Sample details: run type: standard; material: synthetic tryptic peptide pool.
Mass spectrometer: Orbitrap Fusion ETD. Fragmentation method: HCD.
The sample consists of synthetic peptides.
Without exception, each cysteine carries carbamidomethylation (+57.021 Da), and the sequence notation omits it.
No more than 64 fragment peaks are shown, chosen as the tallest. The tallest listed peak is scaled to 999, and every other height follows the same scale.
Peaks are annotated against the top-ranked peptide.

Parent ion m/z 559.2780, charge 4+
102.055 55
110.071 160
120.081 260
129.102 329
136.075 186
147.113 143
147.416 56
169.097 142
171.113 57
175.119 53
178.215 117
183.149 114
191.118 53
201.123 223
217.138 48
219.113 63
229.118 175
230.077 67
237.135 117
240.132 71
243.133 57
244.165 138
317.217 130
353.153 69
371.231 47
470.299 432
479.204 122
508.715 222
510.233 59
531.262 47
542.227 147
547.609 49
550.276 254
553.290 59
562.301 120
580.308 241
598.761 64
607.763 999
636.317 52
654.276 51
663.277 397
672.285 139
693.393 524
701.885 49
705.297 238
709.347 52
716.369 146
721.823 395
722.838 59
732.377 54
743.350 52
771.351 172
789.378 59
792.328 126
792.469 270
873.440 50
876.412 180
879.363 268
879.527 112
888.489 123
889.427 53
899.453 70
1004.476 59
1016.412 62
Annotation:
- 102.06: immonium E
- 110.07: immonium H
- 175.12: y1
- 201.12: internal VE-CO
- 229.12: internal VE
- 237.14: b2
- 353.15: y6^2+
- 479.20: y4
- 508.72: y9^2+
- 510.23: internal PTHSS
- 562.30: b5-H2O
- 580.31: b5
- 598.76: y11-H2O^2+
- 607.76: y11^2+
- 663.28: y12-H2O^2+
- 672.29: y12^2+
- 693.39: b6
- 705.30: y6
- 721.82: y13^2+
- 771.35: y14^2+
- 792.33: y7
- 879.36: y8
- 1016.41: y9
Match: VHETLLVVEPTHSSPEGSCR
Confidence: 99%
Elemental formula: C94H152N28O33S
Theoretical neutral mass: 2233.0797 Da
Bond coverage: 12 of 19
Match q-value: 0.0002
Measured neutral mass: 2233.083 Da
Cleavage: one end was not made by the enzyme
Order not shown by the fragments: V1-H2, E3-L5, P10-T11, P15-E16, G17-C19